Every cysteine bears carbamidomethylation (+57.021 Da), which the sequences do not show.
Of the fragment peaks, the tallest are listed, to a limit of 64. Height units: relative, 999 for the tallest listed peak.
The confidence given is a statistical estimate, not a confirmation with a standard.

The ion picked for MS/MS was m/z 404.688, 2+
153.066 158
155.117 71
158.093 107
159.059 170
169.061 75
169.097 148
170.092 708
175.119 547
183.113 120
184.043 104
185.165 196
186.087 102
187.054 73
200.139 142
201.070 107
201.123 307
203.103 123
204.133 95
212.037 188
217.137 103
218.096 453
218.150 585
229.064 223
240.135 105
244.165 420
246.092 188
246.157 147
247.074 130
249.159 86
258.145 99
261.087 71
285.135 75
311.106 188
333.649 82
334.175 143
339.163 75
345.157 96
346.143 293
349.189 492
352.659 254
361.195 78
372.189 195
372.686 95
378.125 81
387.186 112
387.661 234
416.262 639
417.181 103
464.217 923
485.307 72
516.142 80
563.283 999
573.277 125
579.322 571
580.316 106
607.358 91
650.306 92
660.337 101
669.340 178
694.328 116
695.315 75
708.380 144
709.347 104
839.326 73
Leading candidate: NMVDMAK
How sure: 99%
Alternatives: n/a
Mods: none
Backbone bonds with an ion: 5 of 6
Taxon: Aquifex aeolicus
Measured neutral mass: 807.361 Da
Residues the ladder does not order: A6-K7
Peaks accounted for: 200.139 y2-H2O, 201.123 y2-NH3, 218.096 a2, 218.150 y2, 229.064 b2-NH3, 246.092 b2, 345.157 b3, 346.143 internal-MVD, 349.189 y3, 417.181 internal-VDMA, 464.217 y4, 563.283 y5, 694.328 y6

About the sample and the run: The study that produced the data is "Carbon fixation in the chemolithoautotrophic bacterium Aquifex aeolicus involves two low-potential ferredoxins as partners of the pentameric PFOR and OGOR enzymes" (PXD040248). Origin (species): Aquifex aeolicus. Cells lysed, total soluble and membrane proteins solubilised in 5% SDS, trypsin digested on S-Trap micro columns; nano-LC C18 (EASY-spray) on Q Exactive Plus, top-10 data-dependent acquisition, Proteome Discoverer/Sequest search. Conditions of this sample: strain: VF5; material: cells; medium: SME mineral medium with thiosulfate under H2/CO2; time: late exponential phase; extract: total protein extract (5% SDS), S-Trap digestion. Digest: trypsin. Fragmentation = HCD.